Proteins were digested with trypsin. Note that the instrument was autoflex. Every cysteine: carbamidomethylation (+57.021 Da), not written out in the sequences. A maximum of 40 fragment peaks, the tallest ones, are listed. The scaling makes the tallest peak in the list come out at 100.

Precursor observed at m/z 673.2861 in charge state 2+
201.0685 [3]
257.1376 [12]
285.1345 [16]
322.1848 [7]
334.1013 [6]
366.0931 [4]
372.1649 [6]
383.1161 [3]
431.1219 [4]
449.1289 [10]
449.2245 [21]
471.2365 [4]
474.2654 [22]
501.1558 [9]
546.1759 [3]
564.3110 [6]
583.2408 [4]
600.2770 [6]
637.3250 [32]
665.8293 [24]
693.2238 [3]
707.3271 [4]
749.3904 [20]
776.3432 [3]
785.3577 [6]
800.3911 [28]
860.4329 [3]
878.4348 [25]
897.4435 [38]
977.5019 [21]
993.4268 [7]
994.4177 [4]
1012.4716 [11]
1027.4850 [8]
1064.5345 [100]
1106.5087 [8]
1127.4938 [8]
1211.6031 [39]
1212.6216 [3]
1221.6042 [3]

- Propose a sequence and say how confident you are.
  W[+31.9898]DDPYYDIAR
Confidence in the match: 90%

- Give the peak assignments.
  334.10 is b2, 431.12 is b3-H2O, 449.13 is b3, 449.22 is y7++, 474.27 is y4, 546.18 is b4, 637.33 is y5, 800.39 is y6, 897.44 is y7, 1012.47 is y8, 1127.49 is y9

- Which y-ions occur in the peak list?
  y4, y5, y6, y7, y8 and y9.

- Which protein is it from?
  Rho GTPase-activating protein 1 (ARHGAP1, Q07960), residues 60 to 69.